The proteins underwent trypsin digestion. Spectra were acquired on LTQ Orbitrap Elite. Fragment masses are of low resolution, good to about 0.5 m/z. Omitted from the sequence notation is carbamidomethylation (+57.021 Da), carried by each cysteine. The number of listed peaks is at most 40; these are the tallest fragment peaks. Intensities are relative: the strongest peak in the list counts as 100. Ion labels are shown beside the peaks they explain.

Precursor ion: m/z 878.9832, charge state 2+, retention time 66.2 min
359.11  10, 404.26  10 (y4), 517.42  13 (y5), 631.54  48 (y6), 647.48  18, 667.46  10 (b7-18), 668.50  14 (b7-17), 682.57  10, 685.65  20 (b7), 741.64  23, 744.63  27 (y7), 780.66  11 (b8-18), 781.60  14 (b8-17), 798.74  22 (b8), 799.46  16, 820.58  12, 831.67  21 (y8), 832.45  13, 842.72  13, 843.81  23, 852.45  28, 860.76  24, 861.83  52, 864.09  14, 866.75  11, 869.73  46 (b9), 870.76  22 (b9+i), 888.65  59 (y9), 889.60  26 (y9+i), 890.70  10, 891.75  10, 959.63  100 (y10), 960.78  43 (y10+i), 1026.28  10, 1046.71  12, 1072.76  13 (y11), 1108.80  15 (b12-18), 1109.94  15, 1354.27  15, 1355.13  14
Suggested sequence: VAIDTNAIAGSINLTGAR, 0.90
Modified residues: none
Calculated mass: 1755.9479 Da
Error: +2.2 ppm
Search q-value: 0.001
Precursor neutral mass: 1755.952 Da
Order taken from the database: V1-A7, T15-R18